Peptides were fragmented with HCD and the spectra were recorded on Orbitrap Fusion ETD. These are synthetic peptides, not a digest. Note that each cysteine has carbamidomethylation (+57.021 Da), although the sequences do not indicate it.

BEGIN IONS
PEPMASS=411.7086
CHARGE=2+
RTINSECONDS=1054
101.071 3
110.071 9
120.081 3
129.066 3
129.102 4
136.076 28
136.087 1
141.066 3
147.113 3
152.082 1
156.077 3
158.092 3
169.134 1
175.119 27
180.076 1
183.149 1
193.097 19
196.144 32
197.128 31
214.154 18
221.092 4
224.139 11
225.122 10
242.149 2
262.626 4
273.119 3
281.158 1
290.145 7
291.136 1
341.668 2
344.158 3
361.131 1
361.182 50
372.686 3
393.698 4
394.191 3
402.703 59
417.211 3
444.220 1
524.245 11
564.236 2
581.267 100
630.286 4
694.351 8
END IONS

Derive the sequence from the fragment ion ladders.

With a charge of 2+, the precursor at m/z 411.7086 amounts to 821.403 Da as a neutral molecule.

y ions, from the C-terminus, starting at water plus a proton (19.018):
y1 175.119: +156.101 = R
y2 290.145: +115.026 = D
y3 361.182: +71.037 = A
y4 524.245: +163.063 = Y
y5 581.267: +57.022 = G
y6 694.351: +113.084 = L/I
MH+ minus the last y ion: 128.06 = Q

The peptide matched here is QLGYADR; its mass is calculated as 821.403 Da. The mass differences alone cannot distinguish L from I.

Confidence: secure, 99%
Peak identities: 581.267: y5, 402.703: p-H2O++, 361.182: y3, 136.076: Imm-Y, 175.119: y1, 193.097: int. GY-CO, 214.154: a2, 524.245: y4, 224.139: b2-H2O, 225.122: b2-NH3, 694.351: y6, 290.145: y2, 630.286: b6-H2O, 262.626: y4++, 221.092: int. GY, 344.158: y3-NH3, 101.071: a1, 273.119: y2-NH3, 158.092: y1-NH3, 564.236: y5-NH3, 242.149: b2, 444.220: b4-H2O, 291.136: y5++, 281.158: b3-H2O